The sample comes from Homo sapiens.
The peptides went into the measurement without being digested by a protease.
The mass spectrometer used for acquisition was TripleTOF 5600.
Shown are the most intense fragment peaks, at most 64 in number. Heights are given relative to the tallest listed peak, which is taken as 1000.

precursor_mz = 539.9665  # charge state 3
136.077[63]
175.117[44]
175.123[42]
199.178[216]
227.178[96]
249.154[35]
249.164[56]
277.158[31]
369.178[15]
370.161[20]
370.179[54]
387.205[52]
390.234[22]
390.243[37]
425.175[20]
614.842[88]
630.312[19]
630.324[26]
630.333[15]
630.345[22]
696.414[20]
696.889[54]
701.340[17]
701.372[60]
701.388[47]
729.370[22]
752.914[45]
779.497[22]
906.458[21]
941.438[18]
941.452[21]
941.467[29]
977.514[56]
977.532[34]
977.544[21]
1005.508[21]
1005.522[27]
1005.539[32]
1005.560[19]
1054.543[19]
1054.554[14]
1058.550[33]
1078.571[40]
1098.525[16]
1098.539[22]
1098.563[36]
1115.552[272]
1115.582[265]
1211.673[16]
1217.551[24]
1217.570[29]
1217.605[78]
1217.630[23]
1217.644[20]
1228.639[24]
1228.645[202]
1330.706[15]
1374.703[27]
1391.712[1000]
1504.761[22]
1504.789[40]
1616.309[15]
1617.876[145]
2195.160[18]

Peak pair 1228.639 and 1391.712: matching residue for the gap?
The gap is 163.073, which matches tyrosine (Y), residue mass 163.063.

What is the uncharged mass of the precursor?
Take the m/z, subtract 1.00728, multiply what remains by 3, and you get 1616.878 Da.

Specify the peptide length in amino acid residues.
15 residues in total.

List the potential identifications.
LIYLGSNRASGVPDR
Conf.: 99%

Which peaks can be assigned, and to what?
136.077	Imm-Y
175.117	y1
199.178	a2
227.178	b2
249.164	internal IY-CO
277.158	internal IY
369.178	y3-H2O
370.179	y3-NH3
387.205	y3
390.243	b3
614.842	y12++
630.324	y6
701.372	y7
752.914	y14++
1058.550	y10
1098.525	y11-NH3
1115.552	y11
1115.582	b11-NH3
1211.673	y12-NH3
1228.639	y12
1374.703	y13-NH3
1391.712	y13
1504.789	y14
1617.876	prec

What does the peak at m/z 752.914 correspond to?
It is y14++ at m/z 752.914: the last 14 residues (IYLGSNRASGVPDR), charge 2+.

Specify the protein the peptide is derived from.
Immunoglobulin kappa variable 2D-28 (IGKV2D-28, P01615), residues 72 to 86.

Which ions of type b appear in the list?
b2 and b3.

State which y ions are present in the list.
y1, y3, y6, y7, y10, y11, y12, y13 and y14.